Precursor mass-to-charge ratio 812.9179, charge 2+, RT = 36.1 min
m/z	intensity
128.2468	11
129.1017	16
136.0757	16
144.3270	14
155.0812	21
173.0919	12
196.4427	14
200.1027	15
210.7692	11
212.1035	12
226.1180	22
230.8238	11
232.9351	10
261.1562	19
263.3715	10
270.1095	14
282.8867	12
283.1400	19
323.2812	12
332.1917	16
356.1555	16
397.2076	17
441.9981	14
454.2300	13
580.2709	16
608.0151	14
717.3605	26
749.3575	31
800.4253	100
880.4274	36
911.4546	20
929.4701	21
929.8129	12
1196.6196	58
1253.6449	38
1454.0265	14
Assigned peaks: 129.1017 is y1-H2O, 155.0812 is b2-H2O, 173.0919 is b2, 200.1027 is internal AQ, 212.1035 is internal GPG, 226.1180 is b3-H2O, 261.1562 is y2, 283.1400 is internal QGP, 332.1917 is y3, 356.1555 is internal PSGN, 397.2076 is internal PGLE, 800.4253 is y8, 911.4546 is y9-H2O, 929.4701 is y9, 1196.6196 is y12, 1253.6449 is y13
Possible identities:
  ATAQGPGLEPSGNIANK, probability 90%
Calculated mass: 1623.8216 Da; Backbone bonds with an ion: 7 of 16; Order not shown by the fragments: A1-T2, A3-Q4, P6-L8, P10-I14, N16-K17

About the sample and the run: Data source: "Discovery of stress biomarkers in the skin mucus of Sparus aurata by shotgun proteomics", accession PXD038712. Derived from Sparus aurata. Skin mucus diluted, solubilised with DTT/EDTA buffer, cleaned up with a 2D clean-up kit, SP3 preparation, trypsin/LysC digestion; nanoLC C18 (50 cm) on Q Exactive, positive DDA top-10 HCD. Sample conditions: material: skin mucus; treatment: hypoxia. Digestion was done with trypsin. The measurements were made on Q Exactive.